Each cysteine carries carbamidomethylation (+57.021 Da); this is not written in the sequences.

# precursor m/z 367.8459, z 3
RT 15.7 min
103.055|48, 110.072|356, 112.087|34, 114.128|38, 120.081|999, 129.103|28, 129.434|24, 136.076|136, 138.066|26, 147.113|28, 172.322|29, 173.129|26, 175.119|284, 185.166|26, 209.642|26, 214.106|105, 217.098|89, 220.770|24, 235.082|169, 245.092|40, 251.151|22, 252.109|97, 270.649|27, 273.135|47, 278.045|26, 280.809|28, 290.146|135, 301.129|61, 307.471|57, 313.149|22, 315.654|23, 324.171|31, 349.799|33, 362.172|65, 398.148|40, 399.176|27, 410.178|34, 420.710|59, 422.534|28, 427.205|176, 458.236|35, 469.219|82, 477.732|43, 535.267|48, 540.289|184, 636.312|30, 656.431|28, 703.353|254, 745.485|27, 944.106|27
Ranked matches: {"FNHYLHDR": "near certain, 99%"}
PTMs: none; Formula: C50H68N16O13; Theoretical neutral mass: 1100.5152 Da; Explained intensity: 76%; Cleavages seen: 7 of 7
Peak labels: y1 = 175.12, y2 = 290.15, y3 = 427.21, y3(2+) = 214.11, y4 = 540.29, y4(2+) = 270.65, y5 = 703.35, y6(2+) = 420.71, y6(3+) = 280.81, y7(2+) = 477.73, b3 = 399.18, y3-NH3 = 410.18, y7-NH3(2+) = 469.22, b2-NH3 = 245.09, p-NH3(3+) = 362.17, int(LH) = 251.15, int(NH) = 252.11, int(HY-CO) = 273.14, int(HY) = 301.13, immonium H = 110.07, immonium R-NH3 = 112.09, immonium F = 120.08, immonium Y = 136.08

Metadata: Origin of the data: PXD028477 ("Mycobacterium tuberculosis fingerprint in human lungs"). Species in the dataset: Homo sapiens and Mycobacterium tuberculosis H37Rv. Conditions of this sample: material: exhaled breath condensate; extract: total protein, trypsin digest. Proteins were cut into peptides with trypsin. The experiment used Q Exactive HF-X as its mass spectrometer.